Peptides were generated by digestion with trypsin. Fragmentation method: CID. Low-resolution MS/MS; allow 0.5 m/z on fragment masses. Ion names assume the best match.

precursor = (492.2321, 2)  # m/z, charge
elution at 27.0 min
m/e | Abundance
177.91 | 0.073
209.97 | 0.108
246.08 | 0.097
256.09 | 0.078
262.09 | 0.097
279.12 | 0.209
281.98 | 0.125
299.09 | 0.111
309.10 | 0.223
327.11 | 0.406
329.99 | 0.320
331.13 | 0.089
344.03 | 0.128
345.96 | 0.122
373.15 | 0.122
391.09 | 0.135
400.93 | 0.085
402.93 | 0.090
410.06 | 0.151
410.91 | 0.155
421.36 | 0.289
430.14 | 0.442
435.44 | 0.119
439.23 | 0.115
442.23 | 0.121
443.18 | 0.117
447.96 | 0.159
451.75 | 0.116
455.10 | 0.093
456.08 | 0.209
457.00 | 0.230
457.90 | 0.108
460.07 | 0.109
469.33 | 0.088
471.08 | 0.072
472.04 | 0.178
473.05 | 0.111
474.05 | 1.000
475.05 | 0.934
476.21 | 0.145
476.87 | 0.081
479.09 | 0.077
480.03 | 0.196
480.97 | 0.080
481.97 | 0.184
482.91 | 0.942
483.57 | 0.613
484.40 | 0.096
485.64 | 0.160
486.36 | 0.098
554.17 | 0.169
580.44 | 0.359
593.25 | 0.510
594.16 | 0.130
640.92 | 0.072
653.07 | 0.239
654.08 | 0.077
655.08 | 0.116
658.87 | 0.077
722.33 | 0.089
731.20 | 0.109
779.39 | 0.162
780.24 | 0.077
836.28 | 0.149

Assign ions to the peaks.
y4 430.14, y5 593.25, y7 779.39, y8 836.28, b4 391.09, b5 554.17, b4-H2O 373.15, b3 or y2 262.09, y6 or b7 722.33, parent-H2O^2+ 482.91, y5 M+1 594.16, y7 M+1 780.24

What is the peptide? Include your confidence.
FGGEYPASR
Confidence: 98%

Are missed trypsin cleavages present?
Zero missed sites.

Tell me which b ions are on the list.
b4 and b5.